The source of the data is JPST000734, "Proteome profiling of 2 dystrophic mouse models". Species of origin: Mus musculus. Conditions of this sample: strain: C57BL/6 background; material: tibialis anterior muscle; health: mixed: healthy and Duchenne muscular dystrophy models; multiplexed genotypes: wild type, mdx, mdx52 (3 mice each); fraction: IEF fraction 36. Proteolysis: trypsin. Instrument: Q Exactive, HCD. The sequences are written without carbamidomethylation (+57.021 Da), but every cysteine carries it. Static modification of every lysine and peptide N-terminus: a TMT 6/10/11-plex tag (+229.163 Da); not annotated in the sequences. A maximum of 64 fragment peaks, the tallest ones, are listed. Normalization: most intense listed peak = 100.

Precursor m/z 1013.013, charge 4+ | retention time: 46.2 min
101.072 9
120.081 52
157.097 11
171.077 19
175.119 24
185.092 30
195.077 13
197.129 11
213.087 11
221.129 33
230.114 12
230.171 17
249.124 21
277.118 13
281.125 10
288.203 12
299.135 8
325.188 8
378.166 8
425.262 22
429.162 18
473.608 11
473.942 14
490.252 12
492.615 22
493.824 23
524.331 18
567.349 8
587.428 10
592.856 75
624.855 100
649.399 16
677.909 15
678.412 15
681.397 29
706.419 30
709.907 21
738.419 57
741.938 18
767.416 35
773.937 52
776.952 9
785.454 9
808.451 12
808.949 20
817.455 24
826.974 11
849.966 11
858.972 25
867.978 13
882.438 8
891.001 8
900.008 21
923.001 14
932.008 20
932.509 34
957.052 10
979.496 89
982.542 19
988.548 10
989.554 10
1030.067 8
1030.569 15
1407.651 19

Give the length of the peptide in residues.
Residues: 34.

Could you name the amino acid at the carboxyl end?
Arginine, R.

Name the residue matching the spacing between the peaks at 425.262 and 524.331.
The step is 99.069; valine (V) has residue mass 99.068 and matches it.

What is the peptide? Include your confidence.
1. KGTLGAM[Oxidation]DLGGASTQITFETTSPSEDPDNEVHLR (prob. 99%)

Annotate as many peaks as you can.
ion	m/z
y1	175.119
y2	288.203
y3	425.262
y4	524.331
y6	767.416
y7	882.438
y8	979.496
y8^2	490.252
y12	1407.651
b1	587.428
b6^2	493.824
b8^2	624.855
b9^2	681.397
b10^2	709.907
b11^2	738.419
b12^2	773.937
b13^2	817.455
b14^2	867.978
b15^2	932.008
b16^2	988.548
b13-H2O^2	808.451
b14-H2O^2	858.972
b15-H2O^2	923.001
b17-H2O^2	1030.067
internal-SP-CO	157.097
internal-SP	185.092
internal-DP	213.087
internal-TF-CO	221.129
internal-TQ	230.114
internal-TF	249.124
internal-FE	277.118
internal-TFE	378.166
internal-PSED	429.162
immonium Q	101.072
immonium F	120.081
intact tag	230.171
b13-H2O^2 M+1	808.949
b15^2 M+1	932.509
b17-H2O^2 M+1	1030.569